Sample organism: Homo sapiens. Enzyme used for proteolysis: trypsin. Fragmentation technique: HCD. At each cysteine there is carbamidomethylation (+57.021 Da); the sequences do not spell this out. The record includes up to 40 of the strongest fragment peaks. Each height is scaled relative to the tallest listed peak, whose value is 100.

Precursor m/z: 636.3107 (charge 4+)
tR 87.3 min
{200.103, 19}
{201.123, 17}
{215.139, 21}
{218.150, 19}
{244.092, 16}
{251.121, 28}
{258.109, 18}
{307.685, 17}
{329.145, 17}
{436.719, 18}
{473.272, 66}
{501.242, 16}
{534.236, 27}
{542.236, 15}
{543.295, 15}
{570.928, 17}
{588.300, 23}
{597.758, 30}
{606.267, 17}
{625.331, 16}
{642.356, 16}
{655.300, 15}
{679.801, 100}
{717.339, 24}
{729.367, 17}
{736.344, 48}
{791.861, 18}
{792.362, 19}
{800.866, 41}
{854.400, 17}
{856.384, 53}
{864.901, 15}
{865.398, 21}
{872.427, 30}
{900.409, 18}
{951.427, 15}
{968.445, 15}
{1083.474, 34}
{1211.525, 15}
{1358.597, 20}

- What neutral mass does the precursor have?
  Taking the proton mass 1.00728 off the m/z and then multiplying by 4 gives 2541.214 Da.

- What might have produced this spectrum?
  [Carbamyl]-KKDQVTAQEIFQDNHEDGPTAK - secure, 99%

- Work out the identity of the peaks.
  * 679.80 = y12(2+)
* 473.27 = y5
* 856.38 = y15-NH3(2+)
* 736.34 = y13(2+)
* 800.87 = y14(2+)
* 1083.47 = y10
* 597.76 = y11-NH3(2+)
* 717.34 = y7
* 588.30 = y6
* 865.40 = y15(2+) iso1
* 1358.60 = y12
* 200.10 = internal AQ
* 792.36 = y14-NH3(2+)
* 218.15 = y2
* 791.86 = y14-H2O(2+)
* 900.41 = y16(2+)
* 258.11 = internal QE
* 201.12 = y2-NH3
* 329.15 = internal AQE
* 854.40 = y8
* 606.27 = y11(2+)
* 244.09 = internal DQ
* 625.33 = b5-NH3
* 642.36 = b5
* 542.24 = y10(2+)
* 968.45 = y9
* 1211.53 = y11
* 951.43 = y9-NH3
* 543.30 = b4
* 864.90 = y15(2+)